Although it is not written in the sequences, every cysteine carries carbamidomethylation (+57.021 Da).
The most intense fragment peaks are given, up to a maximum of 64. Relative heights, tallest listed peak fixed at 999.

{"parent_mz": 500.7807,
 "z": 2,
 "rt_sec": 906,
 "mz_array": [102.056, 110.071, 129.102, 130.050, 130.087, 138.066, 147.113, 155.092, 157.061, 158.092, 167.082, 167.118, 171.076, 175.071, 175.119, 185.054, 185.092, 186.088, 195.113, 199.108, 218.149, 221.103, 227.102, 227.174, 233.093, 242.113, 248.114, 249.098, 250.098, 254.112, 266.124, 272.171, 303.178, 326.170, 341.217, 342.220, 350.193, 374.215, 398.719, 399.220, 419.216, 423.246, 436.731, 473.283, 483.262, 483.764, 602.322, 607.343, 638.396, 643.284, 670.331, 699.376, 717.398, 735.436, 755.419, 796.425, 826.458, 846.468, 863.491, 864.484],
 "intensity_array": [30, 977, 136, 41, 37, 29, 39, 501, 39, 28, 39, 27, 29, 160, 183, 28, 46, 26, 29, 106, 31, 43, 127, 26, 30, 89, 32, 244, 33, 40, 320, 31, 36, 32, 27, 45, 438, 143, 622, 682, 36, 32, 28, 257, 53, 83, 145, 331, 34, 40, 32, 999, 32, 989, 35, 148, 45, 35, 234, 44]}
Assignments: 110.071 -> H immonium, 158.092 -> y(1)-NH3, 175.119 -> y(1), 248.114 -> b(2)-H2O, 249.098 -> b(2)-NH3, 266.124 -> b(2), 638.396 -> y(5), 670.331 -> b(6), 735.436 -> y(6), 826.458 -> b(7), 846.468 -> y(7)-NH3, 863.491 -> y(7)
Peptide call: HQPGHLRR (confidence 98%)
PTMs: none | Molecular formula: C42H69N19O10 | Monoisotopic mass: 999.5475 Da | Precursor error: -0.6 ppm | Explained intensity: 34% | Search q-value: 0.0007 | Protein: Roundabout homolog 1 (ROBO1, Q9Y6N7)

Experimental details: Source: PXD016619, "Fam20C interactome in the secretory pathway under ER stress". In terms of species, the sample is from Homo sapiens. Conditions of this sample: strain: HepG2; material: cells; genotype: FLAG-tagged Fam20C overexpression; extract: anti-FLAG immunoprecipitation, in-gel digest. The protease here was trypsin. Tandem mass spectra were obtained on Q Exactive by means of HCD fragmentation.